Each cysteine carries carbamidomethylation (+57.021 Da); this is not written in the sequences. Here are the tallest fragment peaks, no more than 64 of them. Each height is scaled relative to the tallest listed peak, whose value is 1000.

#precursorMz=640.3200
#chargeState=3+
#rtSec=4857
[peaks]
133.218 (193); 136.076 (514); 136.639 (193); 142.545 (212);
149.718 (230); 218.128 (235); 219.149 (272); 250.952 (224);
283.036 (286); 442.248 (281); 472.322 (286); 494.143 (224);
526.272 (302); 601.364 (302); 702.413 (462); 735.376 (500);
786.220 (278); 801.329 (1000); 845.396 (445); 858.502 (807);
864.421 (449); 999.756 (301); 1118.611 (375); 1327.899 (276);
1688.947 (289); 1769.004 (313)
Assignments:
472.322: y4+
601.364: y5+
702.413: y6+
858.502: y8+
1118.611: y10+
526.272: b5+
801.329: b7+
136.076: immonium Y
Top hit: RPSANCDPYGVTEALIR, 90%
Elemental formula: C81H131N25O27S | Calculated mass: 1917.9367 Da | Cleavages seen: 6 of 16 | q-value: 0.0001 | Source protein: Glutamine synthetase (GLUL, A0A671Z0C8) | Taxon: Sparus aurata | Observed mass: 1917.938 Da

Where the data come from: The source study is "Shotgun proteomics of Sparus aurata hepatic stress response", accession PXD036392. The sample comes from Sparus aurata. Sample details: material: liver; trial: net handling; time: 45 days. Cleaved with trypsin. Acquisition instrument: Q Exactive.